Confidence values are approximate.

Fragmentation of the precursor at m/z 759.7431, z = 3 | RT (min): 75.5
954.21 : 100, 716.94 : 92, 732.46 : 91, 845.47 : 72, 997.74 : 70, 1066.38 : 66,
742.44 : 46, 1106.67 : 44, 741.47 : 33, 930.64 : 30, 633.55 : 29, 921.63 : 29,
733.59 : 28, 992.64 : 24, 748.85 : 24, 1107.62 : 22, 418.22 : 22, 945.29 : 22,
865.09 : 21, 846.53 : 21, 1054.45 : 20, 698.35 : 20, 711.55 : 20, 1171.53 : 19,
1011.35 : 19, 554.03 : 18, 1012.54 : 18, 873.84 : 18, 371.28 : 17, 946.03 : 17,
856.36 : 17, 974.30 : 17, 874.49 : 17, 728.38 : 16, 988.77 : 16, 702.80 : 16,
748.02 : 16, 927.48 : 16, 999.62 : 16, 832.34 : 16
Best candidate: GLLSPM(+15.99)LQDTVNFINSLSLAK
Est. probability: 0.99
Runners-up: nothing close
PTMs: oxidation on M6
Elemental formula: C101H169N25O32S
Monoisotopic mass: 2276.2086 Da
Backbone bonds with an ion: 13 of 20
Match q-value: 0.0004
Residues whose order the peaks leave open: G1-L3, P5-M6, D9-V11, N15-S16, L19-A20
Assigned peaks:
954.21 : 100 <y17 2+>, 716.94 : 92 <b13 2+>, 732.46 : 91 <y7>, 845.47 : 72 <y8>, 997.74 : 70 <y18 2+>, 1066.38 : 66 <b20 2+>,
742.44 : 46 <?>, 1106.67 : 44 <y10>, 741.47 : 33 <?>, 930.64 : 30 <b17 2+>, 633.55 : 29 <?>, 921.63 : 29 <b17-H2O 2+>,
733.59 : 28 <y7 13C>, 992.64 : 24 <y9>, 748.85 : 24 <?>, 1107.62 : 22 <y10 13C>, 418.22 : 22 <y4>, 945.29 : 22 <?>,
865.09 : 21 <b16-H2O 2+>, 846.53 : 21 <y8 13C>, 1054.45 : 20 <y19 2+ or b10-H2O>, 698.35 : 20 <?>, 711.55 : 20 <y13 2+>, 1171.53 : 19 <b11>,
1011.35 : 19 <?>, 554.03 : 18 <y10 2+>, 1012.54 : 18 <?>, 873.84 : 18 <b16 2+>, 371.28 : 17 <b4>, 946.03 : 17 <?>,
856.36 : 17 <b8>, 974.30 : 17 <b18 2+>, 874.49 : 17 <?>, 728.38 : 16 <b7>, 988.77 : 16 <?>, 702.80 : 16 <?>,
748.02 : 16 <?>, 927.48 : 16 <?>, 999.62 : 16 <?>, 832.34 : 16 <y15 2+>

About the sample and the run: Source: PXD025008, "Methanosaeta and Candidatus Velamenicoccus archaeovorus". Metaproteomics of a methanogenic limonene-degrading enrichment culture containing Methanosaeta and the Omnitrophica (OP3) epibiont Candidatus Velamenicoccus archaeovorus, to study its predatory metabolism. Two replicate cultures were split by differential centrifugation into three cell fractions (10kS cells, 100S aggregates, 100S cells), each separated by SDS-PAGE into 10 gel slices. Sample details: run type: fraction series; organism: Methanosaeta and Candidatus Velamenicoccus archaeovorus (enrichment culture); material: cells; medium: methanogenic medium with limonene as carbon source; fraction: gel slice 01. Digestion protease: trypsin. Fragmentation by CID; spectra measured on LTQ Orbitrap Velos. The fragment scans are low resolution (about ±0.5 m/z).